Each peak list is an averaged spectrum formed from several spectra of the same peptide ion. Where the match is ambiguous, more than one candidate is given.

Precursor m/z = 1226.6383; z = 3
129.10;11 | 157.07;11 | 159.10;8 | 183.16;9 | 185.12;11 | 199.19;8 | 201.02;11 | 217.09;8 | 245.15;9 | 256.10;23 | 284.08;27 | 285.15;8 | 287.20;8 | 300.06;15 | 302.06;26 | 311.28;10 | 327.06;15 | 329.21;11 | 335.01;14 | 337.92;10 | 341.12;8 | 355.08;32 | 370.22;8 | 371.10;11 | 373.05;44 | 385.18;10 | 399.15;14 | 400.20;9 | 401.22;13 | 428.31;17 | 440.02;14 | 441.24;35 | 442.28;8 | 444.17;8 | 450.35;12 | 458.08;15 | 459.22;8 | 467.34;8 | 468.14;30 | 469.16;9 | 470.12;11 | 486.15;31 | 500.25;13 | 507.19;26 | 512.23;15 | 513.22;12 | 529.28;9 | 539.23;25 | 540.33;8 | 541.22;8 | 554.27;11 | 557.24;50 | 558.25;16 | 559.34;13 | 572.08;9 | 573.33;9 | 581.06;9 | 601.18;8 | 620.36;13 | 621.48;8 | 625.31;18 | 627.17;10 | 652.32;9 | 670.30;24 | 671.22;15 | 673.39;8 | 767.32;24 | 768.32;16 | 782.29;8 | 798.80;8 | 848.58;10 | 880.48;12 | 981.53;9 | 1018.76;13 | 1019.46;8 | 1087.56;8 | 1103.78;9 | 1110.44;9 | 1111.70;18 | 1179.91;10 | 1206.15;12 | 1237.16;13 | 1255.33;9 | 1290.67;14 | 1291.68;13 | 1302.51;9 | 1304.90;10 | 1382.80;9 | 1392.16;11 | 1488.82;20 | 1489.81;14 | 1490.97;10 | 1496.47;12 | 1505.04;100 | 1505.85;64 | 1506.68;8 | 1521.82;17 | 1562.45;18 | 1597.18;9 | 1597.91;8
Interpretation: EGDALALPFGVVTWWHNGPAAPTPLTVLFLGDTSK
Reliability: 0.99
PTMs: none
Elemental formula: C173H257N41O48
Calculated monoisotopic mass: 3676.8930 Da
Residues the ladder does not order: E1-D3, P8-F9, G10-V11, T13-W14, H16-A21, P22-T23, P24-V27, L28-F29, G31-D32, T33-K35
Ion assignments:
335.01,y3
507.19,y5
620.36,y6
880.48,y8
1290.67,y12
1488.82,y14
1018.76,y20²⁺
1111.70,y21²⁺
1255.33,y23²⁺
1304.90,y24²⁺
1382.80,y26²⁺
1505.04,y28²⁺
302.06,b3
373.05,b4
486.15,b5
557.24,b6
670.30,b7
129.10,y1-H2O
217.09,y2-NH3
284.08,b3-H2O
355.08,b4-H2O
468.14,b5-H2O
539.23,b6-H2O
652.32,b7-H2O
767.32,y7 or b8
469.16,b5-H2O+i
540.33,b6-H2O+i
558.25,b6+i
1291.68,y12+i
1489.81,y14+i

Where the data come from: Species: Zea mays. Fragmentation: HCD. Fragment masses are of low resolution, good to about 0.5 m/z.